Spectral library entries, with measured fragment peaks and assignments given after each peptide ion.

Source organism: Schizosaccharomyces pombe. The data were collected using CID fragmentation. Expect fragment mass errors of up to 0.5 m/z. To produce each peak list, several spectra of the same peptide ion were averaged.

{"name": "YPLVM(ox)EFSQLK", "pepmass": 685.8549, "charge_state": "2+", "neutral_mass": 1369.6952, "mzs": [654.10, 604.30, 898.30, 677.20, 676.00, 677.60, 430.20, 667.40, 429.00, 668.50, 997.50, 899.50, 834.40, 672.80, 1110.50, 674.20, 669.30, 649.90, 659.30, 1111.50, 650.90, 341.00, 342.10, 751.50, 622.20, 633.10, 475.30, 933.50, 445.50, 431.10, 572.50, 734.30, 661.70, 671.40, 998.60, 835.50, 645.10, 623.50, 611.60, 343.10, 596.40, 473.40, 618.30, 374.10, 731.40, 663.10, 642.20, 356.20, 664.30, 355.20, 656.40, 261.10, 752.50, 940.50, 1207.30, 648.50, 665.80, 609.60, 797.70, 628.70, 832.10, 1046.50, 914.50, 1092.20, 449.90, 477.10, 615.60, 877.20, 562.40, 757.60, 474.10, 713.30, 765.60, 359.20, 359.90, 842.10, 749.30, 878.10, 627.10, 928.70, 888.60, 1224.50, 357.10, 557.30, 870.60, 904.90, 792.40, 561.50, 621.30, 837.80, 1225.60, 657.60, 721.40, 871.90, 849.50, 858.80, 535.00, 961.70, 589.20, 600.80], "intensities": [999, 694, 608, 598, 584, 456, 436, 388, 302, 298, 287, 265, 254, 242, 242, 225, 222, 221, 213, 190, 184, 180, 180, 159, 159, 158, 154, 150, 145, 144, 140, 135, 132, 131, 123, 123, 121, 114, 112, 112, 111, 111, 110, 107, 106, 103, 103, 100, 99, 96, 96, 95, 92, 88, 87, 86, 85, 84, 83, 82, 81, 81, 80, 79, 78, 78, 77, 76, 76, 74, 73, 71, 71, 69, 69, 69, 67, 66, 66, 63, 62, 61, 60, 60, 59, 58, 58, 58, 57, 57, 57, 55, 55, 51, 50, 50, 48, 48, 42, 41], "ann": ["", "y10^2+", "y7", "p-H2O^2+", "", "", "", "", "", "", "y8", "", "", "", "y9", "", "", "", "", "", "", "", "", "y6", "y5", "", "y4", "", "", "", "", "y6-NH3", "", "", "y8 iso1", "", "", "", "", "", "", "b4", "", "b3", "b6-H2O", "", "", "b3-H2O", "", "", "", "b2", "y6 iso1", "", "", "", "", "", "", "", "", "", "", "", "y7^2+", "", "", "", "", "", "", "", "", "", "", "", "b6", "", "", "", "", "b10", "", "", "", "", "", "", "", "", "b10 iso1", "", "a6", "", "", "", "", "", "", ""]}
Reliability: 99%

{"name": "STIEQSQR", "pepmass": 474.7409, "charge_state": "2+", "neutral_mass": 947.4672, "mzs": [465.50, 465.80, 456.30, 647.30, 457.30, 380.80, 760.40, 518.30, 390.30, 448.30, 431.20, 284.20, 759.40, 175.10, 439.20, 248.20, 529.50, 458.20, 189.10, 438.30, 430.50, 303.20, 648.50, 630.30, 230.20, 442.40, 761.40, 411.80, 559.30, 328.20, 262.20, 359.30, 229.20, 462.80, 413.20, 774.50, 452.00, 422.10, 452.80, 371.40, 260.20, 372.20, 446.10, 243.20, 400.00, 344.30, 428.00, 377.30, 443.80, 246.20, 629.30, 440.20, 254.20, 317.30, 147.20, 282.20, 631.40, 215.10, 401.30, 541.10, 331.20, 426.40, 384.10, 414.30, 519.30, 468.20, 403.10, 158.20, 444.50, 501.10, 429.10, 360.30, 227.10, 432.30, 554.30, 459.70, 288.30, 362.30, 547.40, 382.40, 209.20, 610.20, 226.10, 327.30, 343.20, 395.30, 143.10, 310.20, 617.20, 283.10, 368.10, 410.00, 239.10, 258.20, 757.50], "intensities": [999, 639, 451, 335, 318, 254, 251, 191, 113, 88, 80, 80, 73, 68, 62, 59, 51, 47, 46, 44, 43, 40, 38, 36, 34, 34, 34, 33, 32, 30, 30, 30, 28, 28, 28, 27, 27, 26, 26, 24, 24, 24, 23, 23, 23, 23, 22, 21, 21, 21, 21, 20, 20, 19, 19, 19, 18, 18, 17, 17, 17, 16, 16, 16, 16, 16, 15, 15, 15, 15, 15, 14, 14, 14, 14, 14, 13, 13, 13, 13, 12, 12, 12, 12, 12, 12, 11, 11, 11, 11, 10, 10, 10, 10, 10], "ann": ["p-H2O^2+", "", "", "y5", "", "y6^2+", "y6", "y4", "y3", "", "b4", "b3-H2O", "", "y1", "", "", "", "", "b2", "", "", "y2", "", "y5-NH3", "", "", "y6 iso1", "", "b5", "", "", "", "", "", "b4-H2O", "b7", "", "", "", "", "", "", "", "", "", "", "", "", "", "", "", "", "", "", "", "", "y5-NH3 iso1", "", "", "", "", "", "", "", "y4 iso1", "", "", "", "", "", "", "", "", "b4 iso1", "", "", "", "", "", "", "", "", "", "", "", "", "", "", "", "", "", "", "", "", ""]}
Reliability: 99%

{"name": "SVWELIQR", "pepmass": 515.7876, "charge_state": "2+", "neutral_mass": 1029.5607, "mzs": [422.80, 844.40, 657.20, 416.20, 658.20, 414.30, 529.40, 728.30, 436.00, 615.30, 845.30, 653.20, 484.40, 303.20, 560.80, 383.90, 651.60, 856.40, 316.20, 487.20, 187.10, 600.70, 159.10, 672.30, 490.30, 562.30, 605.50, 633.70, 818.40, 597.40, 609.40, 666.30, 649.40, 551.00, 355.90, 827.60, 175.10, 489.40, 452.70, 488.20, 881.40, 663.50, 659.40, 480.20, 469.40, 673.60, 327.40, 665.60, 450.40, 400.40, 632.70, 419.10, 442.40, 213.10, 373.10, 451.30, 444.70, 418.30, 771.40, 470.50, 567.70, 650.10, 857.40, 424.20, 420.10, 662.30, 635.10, 485.10, 368.40, 769.40, 882.30, 481.40, 711.50, 642.50, 441.40, 640.60, 667.60, 483.10, 706.80, 281.00, 474.10, 700.40, 699.10, 417.00, 405.20, 385.30, 587.10, 601.40, 443.50, 681.20, 650.80, 435.10, 479.40, 458.20, 281.80, 616.20, 770.40, 630.50, 460.40, 729.40], "intensities": [999, 633, 327, 265, 251, 180, 162, 162, 149, 132, 123, 115, 115, 108, 106, 100, 98, 95, 91, 91, 88, 82, 82, 79, 71, 69, 67, 67, 65, 63, 63, 62, 61, 60, 58, 57, 56, 56, 56, 55, 54, 54, 53, 53, 53, 52, 51, 51, 51, 50, 50, 50, 48, 47, 46, 46, 46, 46, 46, 45, 45, 45, 45, 43, 43, 43, 43, 43, 43, 42, 42, 41, 41, 41, 40, 40, 38, 38, 37, 36, 36, 36, 36, 35, 35, 35, 35, 35, 34, 34, 34, 33, 33, 33, 32, 32, 32, 32, 31, 31], "ann": ["y6^2+", "y6", "", "y3", "", "", "y4", "b6", "", "b5", "y6 iso1", "", "", "y2", "", "", "", "b7", "", "", "b2", "", "", "", "", "", "", "", "", "", "", "", "", "", "", "", "y1", "", "", "", "", "", "", "", "", "", "", "", "", "", "", "", "", "", "b3", "", "", "", "", "", "", "", "b7 iso1", "", "", "", "", "", "", "", "", "", "", "", "", "", "", "", "", "", "", "", "", "", "", "", "", "", "", "", "", "", "", "", "", "b5 iso1", "", "", "", "b6 iso1"]}
Reliability: 99%

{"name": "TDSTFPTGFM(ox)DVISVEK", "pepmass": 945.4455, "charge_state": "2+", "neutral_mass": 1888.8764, "mzs": [1338.50, 1339.60, 669.90, 743.60, 927.50, 534.20, 516.20, 1140.50, 552.20, 462.30, 1428.50, 837.60, 1320.60, 1485.60, 1274.60, 1083.50, 1410.50, 1241.60, 575.40, 789.40, 913.70, 936.50, 1141.60, 1321.60, 1614.60, 498.20, 794.00, 918.40, 1429.60, 1596.60, 661.10, 1486.70, 1743.60, 674.50, 872.50, 535.30, 1275.70, 1411.50, 828.40, 499.20, 1392.50, 1315.50, 517.30, 1297.40, 364.20, 1615.70, 489.30, 904.40, 1084.50, 1242.60, 1597.70, 553.30], "intensities": [999, 332, 143, 110, 101, 95, 73, 71, 71, 67, 46, 44, 44, 40, 37, 32, 32, 29, 29, 25, 24, 24, 21, 21, 20, 20, 20, 20, 19, 19, 18, 17, 16, 16, 15, 15, 15, 14, 14, 13, 13, 13, 13, 12, 12, 11, 11, 11, 11, 11, 10, 10], "ann": ["y12", "y12 iso1", "y12^2+", "y13^2+", "", "b5-H2O", "", "y10", "b5", "y4", "b13", "y15^2+", "y12-H2O", "y13", "", "", "b13-H2O", "y11", "y5", "", "", "", "y10 iso1", "", "b15", "", "y14^2+", "", "b13 iso1", "", "", "y13 iso1", "", "", "", "b5-H2O iso1", "", "b13-H2O iso1", "", "", "", "b12", "", "", "", "b15 iso1", "", "", "", "y11 iso1", "", "b5 iso1"]}
Reliability: 99%

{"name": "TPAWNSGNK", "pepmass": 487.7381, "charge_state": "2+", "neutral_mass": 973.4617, "mzs": [478.50, 437.40, 776.30, 519.20, 705.30, 470.40, 456.40, 479.40, 777.50, 469.70, 706.30, 827.40, 438.40, 270.20, 828.40, 199.20, 615.30, 428.60, 728.40, 405.30, 465.90, 252.30, 471.30, 520.20, 388.80, 258.00, 447.00, 380.30, 829.40, 589.20, 435.60, 457.30, 171.10, 579.10, 729.40, 688.40, 453.30, 439.90, 226.00, 147.00, 261.00, 186.90, 452.10, 430.70, 809.40, 370.20, 711.30, 175.30, 355.20, 873.40, 373.30, 359.30, 501.40, 653.60, 502.50, 341.10, 749.30, 616.30, 318.10, 429.10, 389.40, 461.40, 710.40, 380.80, 246.30, 265.20, 459.10, 451.10, 846.40, 443.50, 552.30, 234.10, 449.30, 196.20, 468.40, 406.40, 383.60, 303.20, 687.10, 587.30, 357.20, 394.00, 717.60, 570.30, 442.70, 228.20, 678.20, 271.30, 467.20, 799.40, 598.40, 242.10, 256.20, 603.30, 385.30, 153.00, 845.40, 387.20, 874.40, 714.30], "intensities": [999, 717, 439, 309, 300, 202, 176, 164, 158, 148, 130, 127, 124, 120, 118, 104, 91, 86, 85, 82, 75, 69, 68, 65, 64, 60, 60, 59, 57, 56, 55, 50, 49, 49, 41, 39, 39, 38, 38, 38, 36, 36, 36, 36, 35, 34, 34, 34, 34, 33, 33, 33, 32, 32, 32, 32, 32, 31, 31, 31, 31, 30, 30, 30, 30, 30, 29, 29, 29, 28, 28, 27, 27, 27, 26, 26, 26, 26, 25, 24, 24, 24, 24, 24, 24, 24, 23, 23, 23, 23, 23, 23, 22, 22, 22, 22, 22, 22, 22, 21], "ann": ["p-H2O^2+", "y8^2+", "y7", "y5", "y6", "", "b4", "", "", "", "y6 iso1", "", "", "b3", "", "b2", "", "", "", "y4", "", "", "", "y5 iso1", "", "", "", "", "", "", "", "b4 iso1", "", "", "", "", "", "", "", "", "", "", "", "", "", "", "", "", "", "y8", "", "", "", "", "", "", "", "", "", "", "", "", "", "", "", "", "", "", "", "", "b5-H2O", "", "", "", "", "y4 iso1", "", "", "", "", "", "", "", "b5", "", "", "", "", "", "", "", "", "", "", "", "", "", "y4-H2O", "y8 iso1", "b7"]}
Reliability: 99%